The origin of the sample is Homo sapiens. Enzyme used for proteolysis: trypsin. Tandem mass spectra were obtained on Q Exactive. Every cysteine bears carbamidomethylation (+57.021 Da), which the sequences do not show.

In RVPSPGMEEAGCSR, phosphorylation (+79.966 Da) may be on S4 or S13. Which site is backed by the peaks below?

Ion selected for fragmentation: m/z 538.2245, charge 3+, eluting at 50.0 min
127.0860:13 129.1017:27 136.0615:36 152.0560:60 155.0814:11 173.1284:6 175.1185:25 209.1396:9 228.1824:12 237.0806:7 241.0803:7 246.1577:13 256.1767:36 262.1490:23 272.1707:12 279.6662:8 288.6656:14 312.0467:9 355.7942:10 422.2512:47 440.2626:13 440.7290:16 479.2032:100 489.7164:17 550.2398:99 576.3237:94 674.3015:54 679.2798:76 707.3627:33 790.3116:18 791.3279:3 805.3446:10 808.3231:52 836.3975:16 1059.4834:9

The modification lies on S4, hence RVPS(+79.97)PGMEEAGCSR. y4 at 479.2032, y5 at 550.2398 and y6 at 679.2798 will fit S4 but will not fit S13.

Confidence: 0.99
Fragment annotation: 127.0860 [internal PG-CO], 155.0814 [internal PG], 175.1185 [y1], 228.1824 [a2], 256.1767 [b2], 262.1490 [y2], 288.6656 [b6-H3PO4++], 422.2512 [b4-H3PO4], 479.2032 [y4], 550.2398 [y5], 576.3237 [b6-H3PO4], 674.3015 [b6], 679.2798 [y6], 707.3627 [b7-H3PO4], 790.3116 [y7-H2O], 805.3446 [b7], 808.3231 [y7], 836.3975 [b8-H3PO4]